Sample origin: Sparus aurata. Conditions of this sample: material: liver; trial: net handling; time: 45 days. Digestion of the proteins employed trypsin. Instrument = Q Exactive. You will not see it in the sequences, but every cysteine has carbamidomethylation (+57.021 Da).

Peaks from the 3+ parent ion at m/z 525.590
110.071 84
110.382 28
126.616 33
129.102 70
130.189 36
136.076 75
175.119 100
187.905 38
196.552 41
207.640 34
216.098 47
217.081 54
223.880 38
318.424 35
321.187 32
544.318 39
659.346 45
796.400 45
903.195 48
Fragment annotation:
| m/z | ion |
|---|---|
| 175.119 | y1 +R |
| 659.346 | y6 |
| 796.400 | y7 +H |
| 216.098 | b2 +TN |
| 110.071 | imm(H) |
| 136.076 | imm(Y) |
Sequences that fit:
1. TNTYDAIHGQAIDR, 90%
Mods: none
Formula: C66H103N21O24
Calculated monoisotopic mass: 1573.7485 Da
Intensity explained: 43%
Backbone bonds with an ion: 4 of 13
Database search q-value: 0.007
Protein match: Carnitine O-acetyltransferase (CRAT, A0A671UIP2)
Position in protein: 507-520
Measured neutral mass: 1573.748 Da
Stretches of unproven order: T1-N2, T3-I7, G9-D13